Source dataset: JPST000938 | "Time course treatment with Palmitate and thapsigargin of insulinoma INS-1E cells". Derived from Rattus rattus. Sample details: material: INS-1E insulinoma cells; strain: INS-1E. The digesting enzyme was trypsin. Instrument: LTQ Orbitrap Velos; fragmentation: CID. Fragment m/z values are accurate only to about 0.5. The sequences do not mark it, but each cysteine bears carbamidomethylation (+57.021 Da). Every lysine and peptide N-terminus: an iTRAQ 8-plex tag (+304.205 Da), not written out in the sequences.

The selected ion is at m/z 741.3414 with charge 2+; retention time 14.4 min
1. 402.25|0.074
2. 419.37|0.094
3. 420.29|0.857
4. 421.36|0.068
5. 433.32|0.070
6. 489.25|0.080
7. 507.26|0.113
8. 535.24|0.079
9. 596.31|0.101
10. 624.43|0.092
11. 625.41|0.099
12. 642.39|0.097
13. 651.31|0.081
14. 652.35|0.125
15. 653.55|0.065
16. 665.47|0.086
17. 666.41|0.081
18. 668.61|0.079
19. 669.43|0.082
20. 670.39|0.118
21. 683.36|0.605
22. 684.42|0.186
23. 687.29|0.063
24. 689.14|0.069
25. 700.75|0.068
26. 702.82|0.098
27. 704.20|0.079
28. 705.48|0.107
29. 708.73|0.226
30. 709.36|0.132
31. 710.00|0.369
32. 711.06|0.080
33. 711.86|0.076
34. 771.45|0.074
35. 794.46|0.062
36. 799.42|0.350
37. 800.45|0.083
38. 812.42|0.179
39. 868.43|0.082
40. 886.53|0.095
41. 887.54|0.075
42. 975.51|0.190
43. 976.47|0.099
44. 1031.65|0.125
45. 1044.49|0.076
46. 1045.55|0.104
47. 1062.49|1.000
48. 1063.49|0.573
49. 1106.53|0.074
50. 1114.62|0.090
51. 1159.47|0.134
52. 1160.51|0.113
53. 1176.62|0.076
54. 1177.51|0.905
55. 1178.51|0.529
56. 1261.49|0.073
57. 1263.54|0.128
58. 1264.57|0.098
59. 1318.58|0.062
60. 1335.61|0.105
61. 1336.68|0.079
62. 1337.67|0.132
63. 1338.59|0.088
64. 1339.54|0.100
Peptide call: DSYESYGNSR
Match confidence: very high
PTMs: only the fixed ones; Formula: C55[13C]7H92N17[15N]O24; Intensity explained: 50%
Peak identities:
ion	m/z
y4	433.32
y5	596.31
y6	683.36
y7	812.42
y8	975.51
y9	1062.49
b1	420.29
b2	507.26
b3	670.39
b4	799.42
b5	886.53
b7	1106.53
y7-H2O	794.46
y9-H2O	1044.49
b2-H2O	489.25
b3-H2O	652.35
b5-H2O	868.43
a3	642.39
a4	771.45
b1 isotope	421.36
y6 isotope	684.42
b4 isotope	800.45
y8 isotope	976.47
y9 isotope	1063.49